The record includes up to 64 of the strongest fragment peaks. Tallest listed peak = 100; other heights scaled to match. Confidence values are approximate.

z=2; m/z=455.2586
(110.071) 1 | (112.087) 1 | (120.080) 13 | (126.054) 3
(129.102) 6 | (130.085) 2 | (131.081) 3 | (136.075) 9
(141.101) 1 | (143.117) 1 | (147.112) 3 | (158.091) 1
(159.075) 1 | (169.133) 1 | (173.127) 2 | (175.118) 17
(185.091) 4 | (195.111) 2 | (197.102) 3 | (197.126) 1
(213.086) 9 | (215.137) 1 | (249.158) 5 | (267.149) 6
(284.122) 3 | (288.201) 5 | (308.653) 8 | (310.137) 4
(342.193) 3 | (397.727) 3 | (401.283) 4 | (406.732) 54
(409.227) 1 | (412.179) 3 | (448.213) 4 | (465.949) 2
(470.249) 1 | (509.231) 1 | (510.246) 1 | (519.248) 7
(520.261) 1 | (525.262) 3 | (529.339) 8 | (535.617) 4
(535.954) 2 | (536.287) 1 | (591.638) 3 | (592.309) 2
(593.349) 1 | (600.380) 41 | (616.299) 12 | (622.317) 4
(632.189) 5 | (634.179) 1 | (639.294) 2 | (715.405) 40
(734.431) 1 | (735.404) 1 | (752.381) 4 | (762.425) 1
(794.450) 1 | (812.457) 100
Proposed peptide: PPDAQLLR (99%)
Share of listed intensity explained: 70% | Protein: Pre-B-cell leukemia transcription factor 4 (PBX4, Q9BYU1) | Location: 76-83 | Neutral mass: 908.503 Da | Order not fixed by the main ion series: none
Identified fragments:
(110.071) 1 [unassigned] | (112.087) 1 [R-17 immonium] | (120.080) 13 [unassigned] | (126.054) 3 [unassigned]
(129.102) 6 [unassigned] | (130.085) 2 [unassigned] | (131.081) 3 [unassigned] | (136.075) 9 [unassigned]
(141.101) 1 [unassigned] | (143.117) 1 [unassigned] | (147.112) 3 [unassigned] | (158.091) 1 [y1-17]
(159.075) 1 [unassigned] | (169.133) 1 [unassigned] | (173.127) 2 [unassigned] | (175.118) 17 [y1]
(185.091) 4 [int. PD-28] | (195.111) 2 [b2] | (197.102) 3 [unassigned] | (197.126) 1 [unassigned]
(213.086) 9 [int. PD] | (215.137) 1 [unassigned] | (249.158) 5 [unassigned] | (267.149) 6 [unassigned]
(284.122) 3 [int. PDA] | (288.201) 5 [y2] | (308.653) 8 [unassigned] | (310.137) 4 [b3]
(342.193) 3 [unassigned] | (397.727) 3 [y7-18^2] | (401.283) 4 [y3] | (406.732) 54 [y7^2]
(409.227) 1 [unassigned] | (412.179) 3 [int. PDAQ] | (448.213) 4 [unassigned] | (465.949) 2 [unassigned]
(470.249) 1 [unassigned] | (509.231) 1 [b5] | (510.246) 1 [unassigned] | (519.248) 7 [unassigned]
(520.261) 1 [unassigned] | (525.262) 3 [int. PDAQL] | (529.339) 8 [y4] | (535.617) 4 [unassigned]
(535.954) 2 [unassigned] | (536.287) 1 [unassigned] | (591.638) 3 [unassigned] | (592.309) 2 [unassigned]
(593.349) 1 [unassigned] | (600.380) 41 [y5] | (616.299) 12 [unassigned] | (622.317) 4 [b6]
(632.189) 5 [unassigned] | (634.179) 1 [unassigned] | (639.294) 2 [unassigned] | (715.405) 40 [y6]
(734.431) 1 [unassigned] | (735.404) 1 [b7] | (752.381) 4 [unassigned] | (762.425) 1 [unassigned]
(794.450) 1 [y7-18] | (812.457) 100 [y7]

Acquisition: organism=Homo sapiens. Which fragmentation method? HCD.